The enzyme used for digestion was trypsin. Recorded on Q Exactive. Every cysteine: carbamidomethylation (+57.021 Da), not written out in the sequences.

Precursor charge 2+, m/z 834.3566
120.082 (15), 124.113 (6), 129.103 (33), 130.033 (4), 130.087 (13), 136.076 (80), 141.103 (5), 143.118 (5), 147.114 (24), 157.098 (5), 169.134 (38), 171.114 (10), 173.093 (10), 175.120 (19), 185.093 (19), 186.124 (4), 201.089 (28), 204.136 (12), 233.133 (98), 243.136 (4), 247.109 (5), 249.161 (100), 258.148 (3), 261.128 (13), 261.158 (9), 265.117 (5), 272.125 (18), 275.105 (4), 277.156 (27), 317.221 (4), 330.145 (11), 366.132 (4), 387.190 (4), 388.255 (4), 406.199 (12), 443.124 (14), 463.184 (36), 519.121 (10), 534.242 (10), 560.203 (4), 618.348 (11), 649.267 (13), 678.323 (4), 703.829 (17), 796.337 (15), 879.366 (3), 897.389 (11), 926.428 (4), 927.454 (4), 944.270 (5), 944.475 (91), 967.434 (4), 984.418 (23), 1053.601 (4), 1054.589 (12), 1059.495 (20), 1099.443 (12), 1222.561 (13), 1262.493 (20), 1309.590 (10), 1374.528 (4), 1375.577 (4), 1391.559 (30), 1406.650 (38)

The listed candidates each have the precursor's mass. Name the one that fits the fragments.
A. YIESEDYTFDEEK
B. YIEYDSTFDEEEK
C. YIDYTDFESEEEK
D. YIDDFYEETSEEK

B - YIEYDSTFDEEEK. b and y ions with a match: 5 for A, 11 for B, 5 for C and 3 for D.

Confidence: very strong, 99%
Fragment annotation: {"120.082": "F immonium", "129.103": "y1-H2O", "130.087": "y1-NH3", "136.076": "Y immonium", "147.114": "y1", "249.161": "a2", "258.148": "y2-H2O", "277.156": "b2", "366.132": "internal YDS", "387.190": "y3-H2O", "406.199": "b3", "534.242": "y4", "649.267": "y5", "796.337": "y6", "879.366": "y7-H2O", "897.389": "y7", "984.418": "y8", "1099.443": "y9", "1262.493": "y10", "1374.528": "b11-H2O", "1391.559": "y11"}